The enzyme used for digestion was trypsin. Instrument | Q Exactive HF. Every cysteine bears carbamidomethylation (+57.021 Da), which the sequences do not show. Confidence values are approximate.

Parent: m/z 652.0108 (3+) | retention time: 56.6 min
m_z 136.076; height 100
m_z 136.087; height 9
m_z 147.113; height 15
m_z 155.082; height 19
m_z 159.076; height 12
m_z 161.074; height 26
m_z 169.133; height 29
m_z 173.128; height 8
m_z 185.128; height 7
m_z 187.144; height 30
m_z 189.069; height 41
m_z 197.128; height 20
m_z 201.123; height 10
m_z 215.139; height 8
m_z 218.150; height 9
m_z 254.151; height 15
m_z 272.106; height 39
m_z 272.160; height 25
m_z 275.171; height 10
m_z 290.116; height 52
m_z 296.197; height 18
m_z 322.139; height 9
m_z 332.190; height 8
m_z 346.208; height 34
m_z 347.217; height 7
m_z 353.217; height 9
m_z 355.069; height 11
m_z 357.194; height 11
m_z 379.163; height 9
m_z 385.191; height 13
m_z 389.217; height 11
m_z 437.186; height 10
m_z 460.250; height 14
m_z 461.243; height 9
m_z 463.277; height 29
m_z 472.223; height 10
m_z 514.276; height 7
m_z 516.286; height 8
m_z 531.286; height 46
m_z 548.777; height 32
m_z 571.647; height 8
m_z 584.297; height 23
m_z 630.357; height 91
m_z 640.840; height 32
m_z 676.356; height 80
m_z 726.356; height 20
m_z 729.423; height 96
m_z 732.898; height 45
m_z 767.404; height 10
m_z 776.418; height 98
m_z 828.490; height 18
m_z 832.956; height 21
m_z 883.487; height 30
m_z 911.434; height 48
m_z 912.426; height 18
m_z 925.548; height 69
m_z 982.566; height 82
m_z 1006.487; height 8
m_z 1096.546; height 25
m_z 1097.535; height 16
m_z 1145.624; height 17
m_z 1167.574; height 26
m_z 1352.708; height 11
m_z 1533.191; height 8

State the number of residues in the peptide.
20 residues.

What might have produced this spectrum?
GMTLSIALAGKGQHQDAGAK
Probability: 0.99

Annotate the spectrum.
y1 at 147.113 | a2 at 161.074 | int. IA at 185.128 | int. TL-CO at 187.144 | b2 at 189.069 | int. TL-H2O at 197.128 | y2-NH3 at 201.123 | int. TL at 215.139 | y2 at 218.150 | int. SIA-H2O at 254.151 | b3-H2O at 272.106 | int. SIA at 272.160 | y3 at 275.171 | b3 at 290.116 | y4 at 346.208 | b4-H2O at 385.191 | b5-H2O at 472.223 | y11 2+ at 548.777 | y12 2+ at 584.297 | y13 2+ at 640.840 | y14 2+ at 676.356 | y7 at 726.356 | y15 2+ at 732.898 | y16-H2O 2+ at 767.404 | y16 2+ at 776.418 | y17 2+ at 832.956 | y18 2+ at 883.487 | y9 at 911.434 | y11 at 1096.546 | y12 at 1167.574
Probably co-isolated: SAYGPVVVAQNAK (2+, m/z 652.35): b2 at 159.076 | b3 at 322.139 | y3 at 332.190 | b4 at 379.163 | y4 at 460.250 | y5 at 531.286 | y6 at 630.357 | y7 at 729.423 | y8 at 828.490 | y9 at 925.548 | y10 at 982.566 | y11 at 1145.624